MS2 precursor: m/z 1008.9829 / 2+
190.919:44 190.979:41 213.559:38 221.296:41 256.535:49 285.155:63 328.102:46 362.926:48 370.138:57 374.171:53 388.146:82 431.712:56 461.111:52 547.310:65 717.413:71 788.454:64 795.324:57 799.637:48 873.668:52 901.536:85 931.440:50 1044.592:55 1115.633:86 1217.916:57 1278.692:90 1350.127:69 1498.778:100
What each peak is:
  547.31 y5
  717.41 y7
  788.45 y8
  901.54 y9
  1115.63 y11
  1278.69 y12
  1498.78 y14
  388.15 b4
  370.14 b4-18
Proposed peptides:
1. [Acetyl]-SGSNMGYYDVLAGLSALEK - 0.90
Modified residues: acetylation on the N-terminus; Chemical formula: C88H137N21O31S; Calculated monoisotopic mass: 2015.9510 Da; Precursor mass error: +0.1 ppm; Intensity explained: 43%; Bonds covered: 8 of 18; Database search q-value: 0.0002; Measured neutral mass: 2015.951 Da; Order not shown by the fragments: S1-N4, G6-Y7, D9-V10, G13-L14, S15-K19

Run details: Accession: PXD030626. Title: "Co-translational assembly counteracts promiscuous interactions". The sample was prepared from Saccharomyces cerevisiae. Sample details: material: affinity pull-down eluate. Proteins were subjected to digestion with trypsin. Mass spectrometer used: Orbitrap Fusion Lumos. These are deconvoluted peaks, so an ion of higher charge, the precursor included, can appear at its 1+ m/z.